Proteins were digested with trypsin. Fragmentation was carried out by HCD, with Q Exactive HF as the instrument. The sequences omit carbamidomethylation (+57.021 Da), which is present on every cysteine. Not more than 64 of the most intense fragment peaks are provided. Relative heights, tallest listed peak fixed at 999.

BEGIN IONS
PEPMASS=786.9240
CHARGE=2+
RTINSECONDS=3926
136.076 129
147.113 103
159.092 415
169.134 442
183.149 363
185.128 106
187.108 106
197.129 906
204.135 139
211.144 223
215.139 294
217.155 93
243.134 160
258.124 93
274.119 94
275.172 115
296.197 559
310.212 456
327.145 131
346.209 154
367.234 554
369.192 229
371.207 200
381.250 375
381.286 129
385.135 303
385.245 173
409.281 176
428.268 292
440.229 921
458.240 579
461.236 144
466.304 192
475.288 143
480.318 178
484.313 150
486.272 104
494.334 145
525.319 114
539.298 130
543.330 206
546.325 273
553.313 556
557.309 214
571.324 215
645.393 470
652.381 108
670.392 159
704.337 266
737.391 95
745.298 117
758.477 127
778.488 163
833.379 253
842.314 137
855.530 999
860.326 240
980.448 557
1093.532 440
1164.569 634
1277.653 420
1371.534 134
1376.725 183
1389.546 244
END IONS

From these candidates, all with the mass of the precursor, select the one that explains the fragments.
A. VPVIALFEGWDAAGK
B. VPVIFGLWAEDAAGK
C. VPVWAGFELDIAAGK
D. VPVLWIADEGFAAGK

Select A (VPVIALFEGWDAAGK). Looking at matched b and y ions, we get 17 for A, 12 for B, 10 for C and 11 for D.

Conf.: 99%
Fragment annotation:
147.113 y1
159.092 immonium W
169.134 a2
187.108 y2-NH3
197.129 b2
204.135 y2
275.172 y3
296.197 b3
310.212 internal PVI
346.209 y4
381.250 internal PVIA
381.286 a4
409.281 b4
461.236 y5
480.318 b5
494.334 internal PVIAL
704.337 y7
737.391 y14++
833.379 y8
980.448 y9
1093.532 y10
1164.569 y11
1277.653 y12
1376.725 y13